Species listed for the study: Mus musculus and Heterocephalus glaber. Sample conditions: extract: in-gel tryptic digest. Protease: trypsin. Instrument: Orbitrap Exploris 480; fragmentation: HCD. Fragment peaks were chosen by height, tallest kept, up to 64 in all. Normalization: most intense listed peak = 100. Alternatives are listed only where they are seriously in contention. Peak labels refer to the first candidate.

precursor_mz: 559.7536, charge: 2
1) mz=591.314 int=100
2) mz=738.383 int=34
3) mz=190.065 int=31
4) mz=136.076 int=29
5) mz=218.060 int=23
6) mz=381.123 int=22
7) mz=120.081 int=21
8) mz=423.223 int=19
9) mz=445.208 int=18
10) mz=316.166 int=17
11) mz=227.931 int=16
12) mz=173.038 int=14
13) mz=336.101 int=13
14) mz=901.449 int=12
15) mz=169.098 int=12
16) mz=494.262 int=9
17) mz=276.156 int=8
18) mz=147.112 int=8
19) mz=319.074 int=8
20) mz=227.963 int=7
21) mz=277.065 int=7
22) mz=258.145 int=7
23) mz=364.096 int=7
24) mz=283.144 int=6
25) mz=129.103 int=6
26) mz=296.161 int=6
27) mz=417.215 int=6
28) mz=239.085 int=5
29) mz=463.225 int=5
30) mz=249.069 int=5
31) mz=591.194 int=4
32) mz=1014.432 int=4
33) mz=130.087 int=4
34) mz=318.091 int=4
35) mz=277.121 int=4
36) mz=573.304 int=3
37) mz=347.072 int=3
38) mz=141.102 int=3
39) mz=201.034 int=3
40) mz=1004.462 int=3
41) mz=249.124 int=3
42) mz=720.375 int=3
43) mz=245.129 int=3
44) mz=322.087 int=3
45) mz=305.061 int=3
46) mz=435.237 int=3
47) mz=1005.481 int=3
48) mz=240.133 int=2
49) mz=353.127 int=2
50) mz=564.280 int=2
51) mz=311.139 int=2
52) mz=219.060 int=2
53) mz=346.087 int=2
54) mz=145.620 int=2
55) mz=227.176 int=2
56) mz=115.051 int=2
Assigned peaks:
591.314  y5
738.383  y6
190.065  a2
136.076  Imm-Y
218.060  b2
381.123  b3
120.081  Imm-F
423.223  y3
445.208  internal PAFE
316.166  internal FPA
901.449  y7
169.098  internal PA
494.262  y4
276.156  y2
147.112  y1
258.145  y2-H2O
364.096  b3-NH3
283.144  internal YF-CO
129.103  y1-H2O
296.161  y5++
130.087  y1-NH3
277.121  internal FE
573.304  y5-H2O
141.102  internal PA-CO
201.034  b2-NH3
1004.462  y8
249.124  internal FE-CO
720.375  y6-H2O
245.129  internal FP
353.127  a3
311.139  internal YF
Call: NCYFPAFEK
Certainty: 0.99
Alternative assignments: none
PTMs: none; Molecular formula: C53H71N11O14S; Monoisotopic mass: 1117.4903 Da; Mass error: +2.1 ppm; Bonds covered: 8 of 8; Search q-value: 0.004; Protein match: Glutathione S-transferase (LOC101714852, G5BC72); Protein's organism: Heterocephalus glaber; Observed mass: 1117.493 Da; Residues the ladder does not order: none